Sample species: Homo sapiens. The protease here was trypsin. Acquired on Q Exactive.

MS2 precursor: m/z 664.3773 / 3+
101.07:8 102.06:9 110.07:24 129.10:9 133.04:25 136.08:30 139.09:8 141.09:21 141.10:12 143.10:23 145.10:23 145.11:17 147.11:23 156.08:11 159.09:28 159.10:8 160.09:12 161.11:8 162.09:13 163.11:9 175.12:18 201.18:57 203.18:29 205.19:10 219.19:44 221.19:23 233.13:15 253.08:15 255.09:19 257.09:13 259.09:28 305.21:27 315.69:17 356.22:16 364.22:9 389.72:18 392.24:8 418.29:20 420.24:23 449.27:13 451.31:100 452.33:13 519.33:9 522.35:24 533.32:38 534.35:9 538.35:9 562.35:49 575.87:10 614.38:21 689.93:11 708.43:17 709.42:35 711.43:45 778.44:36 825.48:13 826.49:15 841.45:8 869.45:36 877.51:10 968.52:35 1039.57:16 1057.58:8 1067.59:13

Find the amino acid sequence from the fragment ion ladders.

Converting the precursor at m/z 664.3773 (3+) to neutral mass gives 1990.110 Da.

For the y series, read from the C-terminus and start from water plus a proton (19.018):
y1 451.31: +432.29 = K(+304.21)
y2 614.38: +163.07 = Y
y3 711.43: +97.05 = P
y4 825.48: +114.05 = N
How far from the last y ion to MH+? 1165.64 = a gap, left open

b ladder as read from the N-terminus, with a proton (1.007) as the base:
b1 392.24: +391.23 = S with the terminal +304.21
b2 449.27: +57.03 = G
b3 562.35: +113.08 = L/I
b4 709.42: +147.07 = F
b5 869.45: +160.03 = C(+57.02)
b6 968.52: +99.07 = V
b7 1067.59: +99.07 = V

Across the two ladders, b 1067.59 to the complement of y 825.48: 99.05 = V

With a calculated mass of 1990.117 Da, (itraq8)-SGLFC(cam)VVVNPYK(itraq8) is the matched peptide. Telling L from I takes more than these masses.

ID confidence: confident, 99%
Fragment matches:
| m/z | ion |
|---|---|
| 133.04 | immonium C(cam) |
| 136.08 | immonium Y |
| 305.21 | intact tag |
| 356.22 | y3^2 |
| 392.24 | b1 |
| 449.27 | b2 |
| 451.31 | y1 |
| 534.35 | a3 |
| 562.35 | b3 |
| 614.38 | y2 |
| 709.42 | b4 |
| 711.43 | y3 |
| 825.48 | y4 |
| 841.45 | a5 |
| 869.45 | b5 |
| 968.52 | b6 |
| 1067.59 | b7 |